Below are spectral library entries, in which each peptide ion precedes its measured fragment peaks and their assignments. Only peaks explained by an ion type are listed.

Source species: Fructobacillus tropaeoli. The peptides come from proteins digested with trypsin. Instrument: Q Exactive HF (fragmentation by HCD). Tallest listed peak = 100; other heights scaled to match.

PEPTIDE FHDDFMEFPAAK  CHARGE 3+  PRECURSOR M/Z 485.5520
1) 70.0658 | 27 "P immonium"
2) 84.0449 | 21 "E-H2O immonium"
3) 84.0813 | 8 "K-NH3 immonium"
4) 102.0554 | 25 "E immonium"
5) 104.0532 | 62 "M immonium"
6) 110.0716 | 15 "H immonium"
7) 120.0810 | 100 "F immonium"
8) 129.1023 | 12 "y1-H2O"
9) 130.0865 | 4 "y1-NH3"
10) 141.1022 | 6 "internal PA-CO"
11) 147.1128 | 10 "y1"
12) 169.0971 | 14 "internal PA"
13) 193.6235 | 5 "y4++"
14) 200.1391 | 6 "y2-H2O"
15) 201.1239 | 3 "y2-NH3"
16) 217.1339 | 3 "internal FP-CO"
17) 218.1499 | 20 "y2"
18) 240.1339 | 18 "internal PAA"
19) 245.1280 | 3 "internal FP"
20) 253.0929 | 4 "internal HD"
21) 261.0899 | 2 "internal ME"
22) 277.1188 | 2 "internal EF"
23) 285.1342 | 17 "b2"
24) 289.1870 | 10 "y3"
25) 368.1194 | 4 "internal HDD"
26) 368.2298 | 3 "y4-H2O"
27) 378.1306 | 2 "internal DDF"
28) 386.2397 | 51 "y4"
29) 400.1595 | 5 "b3"
30) 515.1886 | 14 "b4"
31) 533.3083 | 11 "y5"
32) 644.3395 | 3 "y6-H2O"
ID confidence: 0.99